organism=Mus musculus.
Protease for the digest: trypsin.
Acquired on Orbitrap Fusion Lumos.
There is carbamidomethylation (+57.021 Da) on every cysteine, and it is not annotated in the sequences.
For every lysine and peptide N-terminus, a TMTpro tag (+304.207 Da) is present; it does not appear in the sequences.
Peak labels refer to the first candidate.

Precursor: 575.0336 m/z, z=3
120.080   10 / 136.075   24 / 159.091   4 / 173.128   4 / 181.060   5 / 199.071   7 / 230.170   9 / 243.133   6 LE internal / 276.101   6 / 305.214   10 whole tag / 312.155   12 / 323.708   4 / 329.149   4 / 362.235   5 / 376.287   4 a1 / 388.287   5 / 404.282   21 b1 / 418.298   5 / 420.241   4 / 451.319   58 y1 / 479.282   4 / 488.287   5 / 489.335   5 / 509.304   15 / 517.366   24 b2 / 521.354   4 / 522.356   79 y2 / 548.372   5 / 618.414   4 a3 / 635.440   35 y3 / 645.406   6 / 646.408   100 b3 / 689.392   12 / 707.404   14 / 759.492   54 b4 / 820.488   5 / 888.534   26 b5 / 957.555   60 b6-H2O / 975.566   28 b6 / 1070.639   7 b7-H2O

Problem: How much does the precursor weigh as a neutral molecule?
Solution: 1722.079 Da; that is (m/z − 1.00728) times 3.

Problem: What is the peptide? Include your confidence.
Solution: VLELESLLAK (0.99)

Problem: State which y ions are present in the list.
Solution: y1, y2 and y3.

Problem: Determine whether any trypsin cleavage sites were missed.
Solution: No missed sites.

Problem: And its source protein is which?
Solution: Hamartin (Tsc1, Q9EP53), residues 906 to 915.

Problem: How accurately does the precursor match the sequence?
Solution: The m/z should be 575.0335 in theory, so the error is +0.1 ppm.